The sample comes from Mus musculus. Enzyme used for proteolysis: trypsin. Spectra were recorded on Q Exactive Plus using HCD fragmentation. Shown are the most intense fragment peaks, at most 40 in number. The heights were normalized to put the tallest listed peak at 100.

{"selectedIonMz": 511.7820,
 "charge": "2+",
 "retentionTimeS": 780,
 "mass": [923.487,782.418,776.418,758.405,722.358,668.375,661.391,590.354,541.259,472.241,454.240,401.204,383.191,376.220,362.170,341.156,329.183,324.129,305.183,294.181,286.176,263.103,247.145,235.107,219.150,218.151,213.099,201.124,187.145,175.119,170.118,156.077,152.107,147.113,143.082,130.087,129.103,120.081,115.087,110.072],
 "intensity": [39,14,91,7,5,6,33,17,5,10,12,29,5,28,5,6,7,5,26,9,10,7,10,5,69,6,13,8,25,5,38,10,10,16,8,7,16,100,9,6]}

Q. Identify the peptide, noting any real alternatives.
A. VFDAK[hydroxyisobutyryl]ASAK (90%)

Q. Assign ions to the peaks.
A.
imm(F)	120.081
y1-H2O	129.103
y1-NH3	130.087
y1	147.113
y2-NH3	201.124
y2	218.151
a2	219.150
int FD-CO	235.107
b2	247.145
int FD	263.103
int AK[hydroxyisobutyryl]	286.176
y3	305.183
b3	362.170
y4	376.220
int DAK[hydroxyisobutyryl]	401.204
int DAK[hydroxyisobutyryl]A	472.241
y5	590.354
y6	661.391
y7-H2O	758.405
y7	776.418
y8	923.487

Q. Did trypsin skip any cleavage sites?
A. Count: 0.